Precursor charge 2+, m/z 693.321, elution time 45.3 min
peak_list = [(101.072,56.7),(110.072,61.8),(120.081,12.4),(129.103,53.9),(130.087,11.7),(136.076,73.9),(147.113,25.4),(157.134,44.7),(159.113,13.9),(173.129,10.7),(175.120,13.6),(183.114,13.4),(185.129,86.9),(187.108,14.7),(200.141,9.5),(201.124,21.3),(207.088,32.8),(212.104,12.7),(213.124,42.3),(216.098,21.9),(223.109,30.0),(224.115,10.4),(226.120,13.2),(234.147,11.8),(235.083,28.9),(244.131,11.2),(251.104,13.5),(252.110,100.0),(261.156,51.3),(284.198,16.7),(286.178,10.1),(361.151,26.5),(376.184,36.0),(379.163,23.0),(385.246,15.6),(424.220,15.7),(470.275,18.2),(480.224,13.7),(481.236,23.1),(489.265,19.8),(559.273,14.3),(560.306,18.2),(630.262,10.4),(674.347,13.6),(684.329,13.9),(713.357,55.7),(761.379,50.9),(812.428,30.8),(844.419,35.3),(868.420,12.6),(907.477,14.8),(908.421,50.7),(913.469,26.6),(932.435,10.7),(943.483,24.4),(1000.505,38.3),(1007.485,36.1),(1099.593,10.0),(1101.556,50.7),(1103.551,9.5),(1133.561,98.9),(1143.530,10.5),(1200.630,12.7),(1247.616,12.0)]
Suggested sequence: YSQVM(ox)SNALDNK [firm, 99%]
Calculated monoisotopic mass: 1384.6293 Da | Intensity explained: 38% | Bonds covered: 10 of 11 | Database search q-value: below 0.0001 | Protein match: Small ribosomal subunit protein uS13 (DPMN_152535, A0A9D4FJ26) | Precursor neutral mass: 1384.627 Da | Order taken from the database: Y1-S2
Annotation:
147.113 y1
261.156 y2
376.184 y3
489.265 y4
560.306 y5
674.347 y6
761.379 y7
908.421 y8
1007.485 y9
251.104 b2
379.163 b3
129.103 y1-H2O
130.087 y1-NH3
244.131 y2-NH3
844.419 y8-CH4SO
943.483 y9-CH4SO
559.273 y10-H2O(2+)
361.151 b3-H2O
223.109 a2
101.072 immonium Q
136.076 immonium Y

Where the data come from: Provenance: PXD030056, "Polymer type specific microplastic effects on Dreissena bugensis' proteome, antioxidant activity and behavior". Sample origin: Dreissena rostriformis bugensis. Recorded for this sample: material: digestive gland. The proteins had been digested by trypsin. Spectra were acquired on Q Exactive HF-X.